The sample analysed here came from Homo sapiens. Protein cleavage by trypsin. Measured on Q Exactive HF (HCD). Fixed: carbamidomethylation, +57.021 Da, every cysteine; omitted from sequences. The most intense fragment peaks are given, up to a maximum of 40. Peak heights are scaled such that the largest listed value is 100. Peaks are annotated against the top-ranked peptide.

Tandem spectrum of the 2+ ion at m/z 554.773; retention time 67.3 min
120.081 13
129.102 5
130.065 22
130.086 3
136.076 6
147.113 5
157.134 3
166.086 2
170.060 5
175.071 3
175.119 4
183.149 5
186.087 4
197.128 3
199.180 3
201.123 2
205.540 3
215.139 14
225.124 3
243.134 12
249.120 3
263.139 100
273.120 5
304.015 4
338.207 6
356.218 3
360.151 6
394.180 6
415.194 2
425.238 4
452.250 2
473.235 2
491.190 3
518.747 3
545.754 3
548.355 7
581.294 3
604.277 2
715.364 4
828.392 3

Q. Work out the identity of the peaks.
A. y1 +F at 166.086 | y2 +P at 263.139 | y3 +M at 394.180 | b2 +EL at 243.134 | b3 +L at 356.218 | b7 at 715.364 | b2-H2O at 225.124 | b3-H2O at 338.207 | b4-H2O at 425.238 | b8-H2O at 828.392 | a2 at 215.139 | internal-SS at 175.071 | internal-GQ at 186.087 | internal-LS at 201.123 | internal-SGQ at 273.120 | internal-SSGQ at 360.151 | immonium F at 120.081

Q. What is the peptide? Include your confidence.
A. ELLSSGQMPF [confident, 99%]

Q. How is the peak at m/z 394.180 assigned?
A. The ion observed at m/z 394.180 is y3. It represents the last 3 residues (MPF), charge 1+.

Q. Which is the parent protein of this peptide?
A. T-cell leukemia/lymphoma protein 1B (TCL1B, O95988), residues 72 to 81.

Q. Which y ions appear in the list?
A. y1, y2 and y3.